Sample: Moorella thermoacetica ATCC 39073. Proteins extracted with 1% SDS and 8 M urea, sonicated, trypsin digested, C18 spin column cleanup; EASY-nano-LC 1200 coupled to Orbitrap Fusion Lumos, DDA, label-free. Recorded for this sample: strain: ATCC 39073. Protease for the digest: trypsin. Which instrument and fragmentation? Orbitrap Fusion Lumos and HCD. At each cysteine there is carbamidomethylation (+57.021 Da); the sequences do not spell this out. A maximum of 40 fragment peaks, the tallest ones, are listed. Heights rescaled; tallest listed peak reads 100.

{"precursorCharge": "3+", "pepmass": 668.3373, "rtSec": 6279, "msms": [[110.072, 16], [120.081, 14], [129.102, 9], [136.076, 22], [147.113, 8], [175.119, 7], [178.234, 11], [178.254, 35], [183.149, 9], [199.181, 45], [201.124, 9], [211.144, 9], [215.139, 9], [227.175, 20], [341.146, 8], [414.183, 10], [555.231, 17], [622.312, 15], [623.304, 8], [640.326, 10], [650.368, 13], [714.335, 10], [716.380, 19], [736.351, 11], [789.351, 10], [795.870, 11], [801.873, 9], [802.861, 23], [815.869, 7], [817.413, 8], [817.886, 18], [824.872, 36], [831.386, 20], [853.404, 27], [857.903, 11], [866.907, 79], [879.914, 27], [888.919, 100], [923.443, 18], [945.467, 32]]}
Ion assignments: 147.11 y1 +K, 716.38 y7, 817.41 y8 +T, 736.35 y14++, 817.89 y15++ +Y, 853.40 y16++ +A, 888.92 y17++ +A, 945.47 y18++ +L, 227.18 b2 +LL, 129.10 y1-H2O, 879.91 y17-H2O++, 199.18 a2, 215.14 internal-LT, 120.08 imm. F, 136.08 imm. Y
Top hit: LLAAYGAEFVLTPGNLGMK with a calcium ion in place of two protons (+37.947 Da) (unlocalised)
Confidence: uncertain
Measured neutral mass: 2001.990 Da